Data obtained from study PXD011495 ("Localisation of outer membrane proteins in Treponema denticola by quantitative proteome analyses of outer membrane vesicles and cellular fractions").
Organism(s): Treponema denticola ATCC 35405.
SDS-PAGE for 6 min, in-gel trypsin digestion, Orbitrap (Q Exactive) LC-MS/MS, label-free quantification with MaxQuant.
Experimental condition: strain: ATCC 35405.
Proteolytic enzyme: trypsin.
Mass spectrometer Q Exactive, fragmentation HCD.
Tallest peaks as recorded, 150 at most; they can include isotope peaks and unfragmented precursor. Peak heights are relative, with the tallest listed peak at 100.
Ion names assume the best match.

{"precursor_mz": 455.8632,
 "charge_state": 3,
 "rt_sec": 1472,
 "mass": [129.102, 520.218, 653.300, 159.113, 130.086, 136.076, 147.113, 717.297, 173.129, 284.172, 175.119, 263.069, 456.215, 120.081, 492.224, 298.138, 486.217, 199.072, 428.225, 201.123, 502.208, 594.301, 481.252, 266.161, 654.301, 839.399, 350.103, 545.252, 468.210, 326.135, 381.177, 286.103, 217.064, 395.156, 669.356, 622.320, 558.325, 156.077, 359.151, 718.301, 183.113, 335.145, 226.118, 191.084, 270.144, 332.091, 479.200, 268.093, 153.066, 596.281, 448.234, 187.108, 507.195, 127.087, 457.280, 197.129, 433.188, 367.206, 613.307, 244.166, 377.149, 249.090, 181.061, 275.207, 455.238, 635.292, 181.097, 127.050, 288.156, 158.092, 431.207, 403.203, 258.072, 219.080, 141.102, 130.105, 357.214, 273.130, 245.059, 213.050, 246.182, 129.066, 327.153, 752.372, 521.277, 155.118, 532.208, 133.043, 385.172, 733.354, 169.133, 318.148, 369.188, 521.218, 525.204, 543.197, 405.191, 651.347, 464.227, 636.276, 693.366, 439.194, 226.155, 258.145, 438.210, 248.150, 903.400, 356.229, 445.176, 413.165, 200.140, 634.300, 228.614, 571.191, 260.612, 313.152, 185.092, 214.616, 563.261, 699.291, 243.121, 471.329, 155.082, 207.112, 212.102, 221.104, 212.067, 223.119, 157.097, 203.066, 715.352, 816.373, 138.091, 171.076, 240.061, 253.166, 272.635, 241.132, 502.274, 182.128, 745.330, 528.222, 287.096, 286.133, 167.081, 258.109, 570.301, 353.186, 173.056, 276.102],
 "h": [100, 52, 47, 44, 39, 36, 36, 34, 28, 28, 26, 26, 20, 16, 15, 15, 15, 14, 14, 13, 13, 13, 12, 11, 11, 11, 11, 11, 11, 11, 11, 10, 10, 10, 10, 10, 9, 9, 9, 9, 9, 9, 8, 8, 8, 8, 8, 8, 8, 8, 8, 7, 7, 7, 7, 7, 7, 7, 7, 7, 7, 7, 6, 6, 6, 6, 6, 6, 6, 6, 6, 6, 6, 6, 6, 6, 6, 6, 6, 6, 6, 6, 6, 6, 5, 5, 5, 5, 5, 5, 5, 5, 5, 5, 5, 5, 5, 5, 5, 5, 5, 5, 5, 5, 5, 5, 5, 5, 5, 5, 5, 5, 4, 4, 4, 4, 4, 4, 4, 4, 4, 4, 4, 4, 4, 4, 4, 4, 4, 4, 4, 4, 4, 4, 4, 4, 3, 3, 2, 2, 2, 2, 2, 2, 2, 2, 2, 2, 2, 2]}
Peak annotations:
- y1 +K, 147.113
- y2 +H, 284.172
- y3 +M[Oxidation], 431.207
- y4 +N, 545.252
- y4(2+), 273.130
- y6 +GD, 717.297
- y6(2+), 359.151
- y7 +V, 816.373
- y8 +S, 903.400
- b2 +M[Oxidation]D, 263.069
- b3 +S, 350.103
- y1-H2O, 129.102
- y1-NH3, 130.086
- y2-H2O, 266.161
- y3-CH4SO, 367.206
- y4-CH4SO, 481.252
- y4-NH3, 528.222
- y4-CH4SO(2+), 241.132
- y5-CH4SO, 596.281
- y6-CH4SO, 653.300
- y6-H2O, 699.291
- y6-CH4SO(2+), 327.153
- y7-CH4SO, 752.372
- y8-CH4SO, 839.399
- b2-CH4SO, 199.072
- b2-H2O, 245.059
- b3-CH4SO, 286.103
- b3-H2O, 332.091
- b4-H2O, 445.176
- b5-CH4SO, 486.217
- b5-H2O, 532.208
- y1-H2O iso1, 130.105
- y6-CH4SO iso1, 654.301
- y6 iso1, 718.301
Sequence: M[Oxidation]DSISVGDNM[Oxidation]HK
Confidence in the match: confident
Mods: oxidation on M1 and oxidation on M10; Elemental formula: C53H88N16O22S2; Monoisotopic mass: 1364.5701 Da; Cleavages seen: 9 of 11; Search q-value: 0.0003; Protein: Lipoprotein (TDE_0626, Q73Q18); Protein positions: 491-502; Neutral mass: 1364.568 Da; Order not shown by the fragments: M1-D2, G7-D8